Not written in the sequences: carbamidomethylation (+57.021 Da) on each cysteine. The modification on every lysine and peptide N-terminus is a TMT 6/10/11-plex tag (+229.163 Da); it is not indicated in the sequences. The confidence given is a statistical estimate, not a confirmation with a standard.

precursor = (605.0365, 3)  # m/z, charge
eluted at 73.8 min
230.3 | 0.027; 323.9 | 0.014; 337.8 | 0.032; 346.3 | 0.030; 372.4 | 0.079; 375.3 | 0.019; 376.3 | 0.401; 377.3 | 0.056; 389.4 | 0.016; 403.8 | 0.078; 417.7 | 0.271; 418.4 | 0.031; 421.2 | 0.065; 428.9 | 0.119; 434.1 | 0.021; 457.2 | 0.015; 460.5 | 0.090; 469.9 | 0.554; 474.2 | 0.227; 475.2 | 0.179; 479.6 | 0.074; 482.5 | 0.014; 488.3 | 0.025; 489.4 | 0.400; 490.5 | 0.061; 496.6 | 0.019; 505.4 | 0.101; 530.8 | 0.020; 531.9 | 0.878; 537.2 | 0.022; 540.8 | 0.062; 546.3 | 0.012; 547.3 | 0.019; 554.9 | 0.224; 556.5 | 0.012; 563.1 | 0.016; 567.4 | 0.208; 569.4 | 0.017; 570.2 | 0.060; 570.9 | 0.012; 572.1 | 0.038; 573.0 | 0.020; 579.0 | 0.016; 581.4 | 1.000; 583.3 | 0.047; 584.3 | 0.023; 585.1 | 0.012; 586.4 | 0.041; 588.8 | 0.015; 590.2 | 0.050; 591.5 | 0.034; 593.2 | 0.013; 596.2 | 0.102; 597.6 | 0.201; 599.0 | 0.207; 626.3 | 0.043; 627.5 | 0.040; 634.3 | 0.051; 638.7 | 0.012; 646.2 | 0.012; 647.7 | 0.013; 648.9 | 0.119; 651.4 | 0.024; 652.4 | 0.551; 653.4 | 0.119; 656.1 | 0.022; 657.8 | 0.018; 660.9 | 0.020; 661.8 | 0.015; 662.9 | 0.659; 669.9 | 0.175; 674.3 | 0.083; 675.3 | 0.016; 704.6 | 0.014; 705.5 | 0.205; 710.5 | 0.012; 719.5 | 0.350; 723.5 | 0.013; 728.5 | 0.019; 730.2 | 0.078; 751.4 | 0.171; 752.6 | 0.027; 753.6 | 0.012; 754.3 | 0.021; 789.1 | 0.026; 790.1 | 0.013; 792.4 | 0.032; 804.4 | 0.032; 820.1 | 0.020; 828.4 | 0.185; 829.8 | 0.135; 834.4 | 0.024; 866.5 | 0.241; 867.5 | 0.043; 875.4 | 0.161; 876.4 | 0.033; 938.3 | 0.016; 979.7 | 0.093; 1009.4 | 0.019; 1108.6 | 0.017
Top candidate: LRPGLGDAVTEVK
Confidence: 99%
Modifications: only the fixed ones; Precursor error: +0.1 ppm; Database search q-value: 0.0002; Organism: Mus musculus; Measured neutral mass: 1812.088 Da; Order not fixed by the main ion series: L1-D7, T10-E11
Assigned peaks: b(7)++ at 469.9; y(1)+ at 376.3; b(12)++ at 719.5; b(9)++ at 554.9; prec-H2O+++ at 599.0; y(4)+ at 705.5; b(11)++ at 669.9; y(6)+ at 875.4; y(11)-H2O++ at 648.9; b(8)++ at 505.4; y(1)+ isotope at 377.3; y(3)-H2O+ at 586.4; y(6)+ isotope at 876.4

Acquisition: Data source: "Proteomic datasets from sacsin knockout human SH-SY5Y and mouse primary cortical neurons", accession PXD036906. Source species: Mus musculus. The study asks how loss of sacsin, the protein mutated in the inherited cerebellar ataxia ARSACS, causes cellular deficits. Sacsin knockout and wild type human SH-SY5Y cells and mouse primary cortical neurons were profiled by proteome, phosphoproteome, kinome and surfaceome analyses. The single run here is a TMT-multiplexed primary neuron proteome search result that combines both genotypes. Proteins were subjected to digestion with trypsin. These are CID spectra. MS2 resolution: low (0.5 m/z tolerance).